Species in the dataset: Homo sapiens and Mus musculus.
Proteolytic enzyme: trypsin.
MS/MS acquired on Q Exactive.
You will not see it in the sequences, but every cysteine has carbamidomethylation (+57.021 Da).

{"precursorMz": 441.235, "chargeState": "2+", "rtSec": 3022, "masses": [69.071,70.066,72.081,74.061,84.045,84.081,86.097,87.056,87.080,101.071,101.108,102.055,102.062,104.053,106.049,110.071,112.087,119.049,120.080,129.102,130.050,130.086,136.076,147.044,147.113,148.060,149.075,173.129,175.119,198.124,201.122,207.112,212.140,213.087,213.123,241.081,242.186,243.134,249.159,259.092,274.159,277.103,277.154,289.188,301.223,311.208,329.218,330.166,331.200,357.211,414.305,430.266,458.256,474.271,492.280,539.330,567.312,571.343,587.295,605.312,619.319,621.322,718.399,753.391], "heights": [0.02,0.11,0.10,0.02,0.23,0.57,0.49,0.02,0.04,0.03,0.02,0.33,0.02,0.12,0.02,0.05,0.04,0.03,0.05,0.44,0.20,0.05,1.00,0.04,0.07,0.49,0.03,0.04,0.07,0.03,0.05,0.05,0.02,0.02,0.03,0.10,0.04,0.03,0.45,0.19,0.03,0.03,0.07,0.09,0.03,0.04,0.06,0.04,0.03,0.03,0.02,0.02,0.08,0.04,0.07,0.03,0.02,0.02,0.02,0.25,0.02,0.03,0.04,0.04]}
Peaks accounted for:
m/z 84.045: imm E-H2O
m/z 84.081: imm K-NH3
m/z 86.097: imm L/I
m/z 101.108: imm K
m/z 102.055: imm E
m/z 130.050: y1-H2O
m/z 136.076: imm Y
m/z 148.060: y1
m/z 173.129: internal-SI-CO
m/z 201.122: internal-SI
m/z 242.186: internal-IK
m/z 243.134: internal-IE
m/z 249.159: a2
m/z 259.092: y2-H2O
m/z 277.103: y2
m/z 277.154: b2
m/z 311.208: internal-IKS-H2O
m/z 329.218: internal-IKS
m/z 330.166: internal-SIE
m/z 474.271: b4-H2O
m/z 492.280: b4
m/z 587.295: y5-H2O
m/z 605.312: y5
m/z 718.399: y6
Top hit: YIKSIEE
Estimated confidence: very likely, 95%
Also possible: none
Mods: none
Monoisotopic mass: 880.4542 Da
Observed mass: 880.455 Da
Stretches of unproven order: K3-S4